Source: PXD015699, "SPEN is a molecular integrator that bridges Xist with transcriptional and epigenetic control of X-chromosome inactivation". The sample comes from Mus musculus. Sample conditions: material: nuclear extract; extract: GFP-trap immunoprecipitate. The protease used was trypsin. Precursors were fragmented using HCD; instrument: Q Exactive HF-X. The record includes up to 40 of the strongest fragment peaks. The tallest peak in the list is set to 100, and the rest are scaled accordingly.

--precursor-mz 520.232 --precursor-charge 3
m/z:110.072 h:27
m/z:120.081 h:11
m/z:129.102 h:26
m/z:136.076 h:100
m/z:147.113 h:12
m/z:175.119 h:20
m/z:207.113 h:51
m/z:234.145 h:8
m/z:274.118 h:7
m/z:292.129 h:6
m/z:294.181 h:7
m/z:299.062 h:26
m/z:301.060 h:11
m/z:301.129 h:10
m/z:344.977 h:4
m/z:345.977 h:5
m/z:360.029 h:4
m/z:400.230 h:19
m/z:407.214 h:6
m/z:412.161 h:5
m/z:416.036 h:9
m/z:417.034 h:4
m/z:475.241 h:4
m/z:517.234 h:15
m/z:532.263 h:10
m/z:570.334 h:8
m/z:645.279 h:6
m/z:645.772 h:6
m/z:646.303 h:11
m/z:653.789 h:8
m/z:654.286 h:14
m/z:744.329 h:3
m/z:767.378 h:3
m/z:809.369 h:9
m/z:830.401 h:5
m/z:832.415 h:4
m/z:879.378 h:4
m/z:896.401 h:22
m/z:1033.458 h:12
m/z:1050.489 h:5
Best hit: AYQYHSYNGWNR
P(correct): 99%
Alternatives: n/a
PTMs: none; Formula: C71H91N21O20; Theoretical neutral mass: 1557.6749 Da; Explained intensity: 63%; Cleavages seen: 8 of 11; From protein: DnaJ homolog subfamily C member 10 (Dnajc10, Q9DC23); Neutral mass: 1557.674 Da; Order taken from the database: Y2-Y4, W10-N11
Peak annotations: 175.119 [y1], 475.241 [y3], 532.263 [y4], 646.303 [y5], 809.369 [y6], 896.401 [y7], 1033.458 [y8], 517.234 [y8 2+], 744.329 [y11 2+], 879.378 [y7-NH3], 653.789 [y10-H2O 2+], 654.286 [y10-NH3 2+], 645.279 [b5-H2O], 207.113 [a2], 292.129 [YQ internal], 301.129 [YH internal], 110.072 [H immonium], 136.076 [Y immonium]